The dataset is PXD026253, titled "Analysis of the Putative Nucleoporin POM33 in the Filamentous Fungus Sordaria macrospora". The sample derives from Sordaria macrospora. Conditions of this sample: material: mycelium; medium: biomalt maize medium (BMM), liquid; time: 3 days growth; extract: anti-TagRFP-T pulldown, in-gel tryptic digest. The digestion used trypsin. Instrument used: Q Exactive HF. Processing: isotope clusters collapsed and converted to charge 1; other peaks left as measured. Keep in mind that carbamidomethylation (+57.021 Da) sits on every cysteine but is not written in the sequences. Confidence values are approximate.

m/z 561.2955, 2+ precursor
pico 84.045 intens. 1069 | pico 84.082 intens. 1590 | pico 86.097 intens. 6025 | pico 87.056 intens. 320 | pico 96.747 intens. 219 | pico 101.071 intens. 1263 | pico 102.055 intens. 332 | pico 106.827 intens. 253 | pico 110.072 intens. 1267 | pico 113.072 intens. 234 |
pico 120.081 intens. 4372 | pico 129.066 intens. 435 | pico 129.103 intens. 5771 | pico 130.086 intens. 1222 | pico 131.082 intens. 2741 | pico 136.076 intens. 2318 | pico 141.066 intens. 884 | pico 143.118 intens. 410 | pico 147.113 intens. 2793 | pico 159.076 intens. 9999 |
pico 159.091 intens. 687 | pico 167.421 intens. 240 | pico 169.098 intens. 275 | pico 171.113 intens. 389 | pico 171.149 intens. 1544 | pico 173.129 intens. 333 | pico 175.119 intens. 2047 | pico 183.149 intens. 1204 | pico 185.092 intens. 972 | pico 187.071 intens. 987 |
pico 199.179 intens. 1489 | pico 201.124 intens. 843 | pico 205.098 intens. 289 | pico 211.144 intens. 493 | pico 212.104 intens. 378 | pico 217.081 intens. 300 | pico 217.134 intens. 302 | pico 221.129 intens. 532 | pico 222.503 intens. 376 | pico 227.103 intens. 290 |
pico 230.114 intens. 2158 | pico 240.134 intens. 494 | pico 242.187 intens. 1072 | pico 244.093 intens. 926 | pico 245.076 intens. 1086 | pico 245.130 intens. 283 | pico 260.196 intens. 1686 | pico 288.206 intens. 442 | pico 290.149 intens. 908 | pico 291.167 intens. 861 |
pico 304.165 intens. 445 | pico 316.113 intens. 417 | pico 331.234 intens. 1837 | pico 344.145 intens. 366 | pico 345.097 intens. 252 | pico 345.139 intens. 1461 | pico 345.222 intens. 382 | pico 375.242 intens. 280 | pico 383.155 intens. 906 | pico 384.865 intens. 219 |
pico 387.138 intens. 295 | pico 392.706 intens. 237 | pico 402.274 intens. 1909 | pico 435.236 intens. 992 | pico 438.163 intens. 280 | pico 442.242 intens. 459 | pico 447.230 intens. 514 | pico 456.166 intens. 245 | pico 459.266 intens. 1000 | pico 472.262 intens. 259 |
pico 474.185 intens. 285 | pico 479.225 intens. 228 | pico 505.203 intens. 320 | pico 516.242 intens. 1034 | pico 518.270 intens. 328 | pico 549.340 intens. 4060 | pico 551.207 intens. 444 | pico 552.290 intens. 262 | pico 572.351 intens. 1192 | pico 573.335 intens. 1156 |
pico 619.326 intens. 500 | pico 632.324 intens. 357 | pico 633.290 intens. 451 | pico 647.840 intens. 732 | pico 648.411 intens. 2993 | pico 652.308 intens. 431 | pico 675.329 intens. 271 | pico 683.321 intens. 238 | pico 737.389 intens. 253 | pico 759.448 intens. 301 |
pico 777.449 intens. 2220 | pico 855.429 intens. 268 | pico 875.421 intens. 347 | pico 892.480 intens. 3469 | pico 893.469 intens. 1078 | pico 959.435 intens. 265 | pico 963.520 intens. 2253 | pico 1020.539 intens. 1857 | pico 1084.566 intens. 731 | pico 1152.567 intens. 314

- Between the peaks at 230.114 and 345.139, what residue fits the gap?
  Delta = 115.025; match: aspartate (D) (residue mass 115.027).

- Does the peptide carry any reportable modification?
  No, none to report.

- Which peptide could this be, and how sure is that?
  TGADEVFAALK
P(correct): 0.99

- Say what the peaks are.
  147.113 (y1) | 260.196 (y2) | 331.234 (y3) | 402.274 (y4) | 549.340 (y5) | 648.411 (y6) | 777.449 (y7) | 892.480 (y8) | 963.520 (y9) | 1020.539 (y10) | 159.076 (b2) | 230.114 (b3) | 345.139 (b4) | 474.185 (b5) | 129.103 (y1-18) | 130.086 (y1-17) | 242.187 (y2-18) | 759.448 (y7-18) | 141.066 (b2-18) | 212.104 (b3-18) | 456.166 (b5-18) | 131.082 (a2) | 552.290 (p-18(2+)) | 101.071 (internal GA-28) | 129.066 (internal GA) | 187.071 (internal AD) | 217.081 (internal DE-28) | 244.093 (internal GAD) | 245.076 (internal DE) | 290.149 (internal FAA) | 316.113 (internal ADE) | 344.145 (internal DEV) | 84.045 (immonium E-18) | 84.082 (immonium K-17) | 86.097 (immonium L/I) | 102.055 (immonium E) | 120.081 (immonium F)

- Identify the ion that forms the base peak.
  You are looking at b2 at m/z 159.076, which corresponds to the first 2 residues (TG), charge 1+.

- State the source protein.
  Calcium-transporting ATPase (SMACR_08979, A0A8S8ZCD4), residues 301 to 311.

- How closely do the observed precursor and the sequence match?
  The mass error is 0.0 ppm, as the calculated m/z is 561.2955.

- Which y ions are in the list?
  y1, y2, y3, y4, y5, y6, y7, y8, y9 and y10.